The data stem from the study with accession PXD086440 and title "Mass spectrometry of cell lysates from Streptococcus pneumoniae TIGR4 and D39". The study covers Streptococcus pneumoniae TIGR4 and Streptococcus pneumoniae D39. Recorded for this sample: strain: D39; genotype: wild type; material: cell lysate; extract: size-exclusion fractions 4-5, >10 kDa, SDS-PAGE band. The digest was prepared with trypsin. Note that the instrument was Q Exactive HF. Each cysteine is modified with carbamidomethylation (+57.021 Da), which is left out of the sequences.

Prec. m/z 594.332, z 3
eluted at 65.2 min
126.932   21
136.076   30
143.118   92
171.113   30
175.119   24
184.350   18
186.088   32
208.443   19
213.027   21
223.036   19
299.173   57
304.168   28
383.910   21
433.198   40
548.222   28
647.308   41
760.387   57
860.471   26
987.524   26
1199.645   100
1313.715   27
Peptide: AVIGQLPDKVIVDEER (confident, 99%)
Calculated mass: 1779.9731 Da
Backbone bonds with an ion: 8 of 15
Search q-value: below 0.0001
Source protein: Endopeptidase O (pepO, A0A0H2ZQ35)
Location: 235-250
Measured neutral mass: 1779.974 Da
Residues the ladder does not order: A1-V2, I3-L6, P7-V10
What each peak is: a2 at 143.118, b2 at 171.113, y1 at 175.119, internal-GQ at 186.088, internal-IGQ at 299.173, y2 at 304.168, y3 at 433.198, y4 at 548.222, y5 at 647.308, y6 at 760.387, y10 at 1199.645